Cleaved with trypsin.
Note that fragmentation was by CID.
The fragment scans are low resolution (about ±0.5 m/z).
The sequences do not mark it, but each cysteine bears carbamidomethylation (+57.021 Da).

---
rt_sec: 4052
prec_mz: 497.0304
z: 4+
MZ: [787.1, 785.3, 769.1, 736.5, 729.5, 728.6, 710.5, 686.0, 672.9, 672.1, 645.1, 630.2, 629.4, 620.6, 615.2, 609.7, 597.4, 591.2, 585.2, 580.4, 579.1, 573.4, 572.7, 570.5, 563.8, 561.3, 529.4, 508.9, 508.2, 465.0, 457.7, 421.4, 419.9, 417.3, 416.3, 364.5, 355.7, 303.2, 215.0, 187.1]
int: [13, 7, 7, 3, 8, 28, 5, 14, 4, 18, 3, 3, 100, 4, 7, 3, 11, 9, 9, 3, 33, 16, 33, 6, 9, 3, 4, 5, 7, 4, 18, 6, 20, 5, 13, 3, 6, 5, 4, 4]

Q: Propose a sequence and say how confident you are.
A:
  TIVVTTILESPYVMYKK (firm, 99%)

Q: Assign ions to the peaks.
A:
- a2, 187.1
- b2, 215.0
- y6^2+, 416.3
- y10^3+, 419.9
- y11^3+, 457.7
- y8^2+, 508.2
- b10^2+, 529.4
- y9-18^2+, 563.8
- y9^2+, 572.7
- y15-18^3+, 585.2
- y15^3+, 591.2
- b6-18, 597.4
- y10^2+, 629.4
- y11^2+, 686.0
- b7-18, 710.5
- b7, 728.6
- b7 isotope, 729.5
- y12^2+, 736.5
- y13^2+, 787.1

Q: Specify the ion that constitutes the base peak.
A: The signal at m/z 629.4 corresponds to y10^2+, namely the last 10 residues (LESPYVMYKK), charge 2+.

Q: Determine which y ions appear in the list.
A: y6, y8, y9, y10, y11, y12, y13 and y15.

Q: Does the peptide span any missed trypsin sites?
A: 1 (after K16).

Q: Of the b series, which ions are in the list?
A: b2, b7 and b10.